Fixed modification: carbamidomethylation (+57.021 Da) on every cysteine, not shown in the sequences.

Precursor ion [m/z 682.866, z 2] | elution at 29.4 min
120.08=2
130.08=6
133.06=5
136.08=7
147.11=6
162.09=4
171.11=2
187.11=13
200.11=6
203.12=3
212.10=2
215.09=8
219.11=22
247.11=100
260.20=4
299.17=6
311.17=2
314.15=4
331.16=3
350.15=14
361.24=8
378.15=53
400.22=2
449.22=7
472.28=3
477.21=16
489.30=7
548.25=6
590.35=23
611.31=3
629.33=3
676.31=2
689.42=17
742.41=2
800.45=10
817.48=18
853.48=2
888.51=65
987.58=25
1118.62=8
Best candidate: (+26)-YGMVAQVTQTLK
Est. probability: 0.90
PTMs: an acetaldehyde adduct on the N-terminus
Backbone bonds with an ion: 10 of 11
Protein: Apolipoprotein B-100 (APOB, P04114)
Residues: 276-287
Peak assignments:
| m/z | ion |
|---|---|
| 247.11 | b2 |
| 888.51 | y8 |
| 378.15 | b3 |
| 987.58 | y9 |
| 590.35 | y5 |
| 219.11 | a2 |
| 817.48 | y7 |
| 689.42 | y6 |
| 477.21 | b4 |
| 350.15 | a3 |
| 800.45 | y7-NH3 |
| 1118.62 | y10 |
| 361.24 | y3 |
| 489.30 | y4 |
| 136.08 | Imm-Y |
| 449.22 | a4 |
| 548.25 | b5 |
| 299.17 | internal-VAQ |
| 147.11 | y1 |
| 162.09 | a1 |
| 260.20 | y2 |
| 331.16 | internal-TQT |
| 472.28 | y4-NH3 |
| 676.31 | b6 |
| 400.22 | internal-AQVT |
| 171.11 | internal-VA |

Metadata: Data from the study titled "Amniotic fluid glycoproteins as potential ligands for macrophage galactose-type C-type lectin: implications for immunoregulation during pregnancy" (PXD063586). The specimen is from Homo sapiens. Enzyme: trypsin. Source instrument: Orbitrap Exploris 480.